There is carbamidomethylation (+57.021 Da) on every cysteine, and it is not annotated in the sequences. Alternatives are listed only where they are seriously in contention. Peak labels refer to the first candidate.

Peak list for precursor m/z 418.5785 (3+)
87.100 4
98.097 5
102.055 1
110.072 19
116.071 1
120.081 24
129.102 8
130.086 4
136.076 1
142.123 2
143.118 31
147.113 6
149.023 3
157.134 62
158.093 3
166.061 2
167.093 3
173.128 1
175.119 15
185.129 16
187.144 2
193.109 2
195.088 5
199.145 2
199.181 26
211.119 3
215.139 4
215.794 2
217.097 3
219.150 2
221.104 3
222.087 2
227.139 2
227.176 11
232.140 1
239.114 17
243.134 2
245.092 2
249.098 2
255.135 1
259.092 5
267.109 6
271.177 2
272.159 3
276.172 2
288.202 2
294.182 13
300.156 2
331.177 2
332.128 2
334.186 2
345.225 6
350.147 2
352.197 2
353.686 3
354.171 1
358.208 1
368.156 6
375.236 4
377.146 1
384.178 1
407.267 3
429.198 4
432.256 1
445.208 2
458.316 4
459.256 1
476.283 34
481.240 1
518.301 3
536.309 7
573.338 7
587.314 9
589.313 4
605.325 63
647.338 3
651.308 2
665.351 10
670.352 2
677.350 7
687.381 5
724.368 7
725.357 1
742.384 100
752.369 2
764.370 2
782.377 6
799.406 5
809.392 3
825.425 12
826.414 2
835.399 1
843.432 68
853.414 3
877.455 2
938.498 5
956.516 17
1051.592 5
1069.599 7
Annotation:
175.119 → y1 +R
288.202 → y2 +I
375.236 → y3 +S
476.283 → y4 +T
605.325 → y5 +E
742.384 → y6 +H
843.432 → y7 +T
956.516 → y8 +L
1069.599 → y9 +L
185.129 → b2 +AL
158.093 → y1-17
271.177 → y2-17
358.208 → y3-17
459.256 → y4-17
587.314 → y5-18
724.368 → y6-18
725.357 → y6-17
825.425 → y7-18
938.498 → y8-18
1051.592 → y9-18
157.134 → a2
187.144 → internal-LT-28
199.181 → internal-LL-28
211.119 → internal-TH-28
215.139 → internal-LT
221.104 → internal-TH-18
227.176 → internal-LL
239.114 → internal-TH
249.098 → internal-HE-18
267.109 → internal-HE
334.186 → internal-LTH-18
350.147 → internal-THE-18
352.197 → internal-LTH
368.156 → internal-THE
481.240 → internal-LTHE
102.055 → imm E
110.072 → imm H
Top candidate: ALLLTHETSIR
Match confidence: 99%
Calculated mass: 1252.7139 Da
Intensity explained: 68%
Backbone bonds with an ion: 9 of 10
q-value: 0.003
Neutral mass: 1252.714 Da
Cleavage: one end was not made by the enzyme

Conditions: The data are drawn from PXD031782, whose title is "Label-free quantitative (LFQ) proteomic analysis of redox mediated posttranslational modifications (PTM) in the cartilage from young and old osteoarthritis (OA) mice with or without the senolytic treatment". Species of origin: Mus musculus. Recorded for this sample: strain: C57BL/6; material: knee joint cartilage; health: osteoarthritis (anterior cruciate ligament transection). Cleaved with trypsin. Analysis was carried out on Q Exactive HF.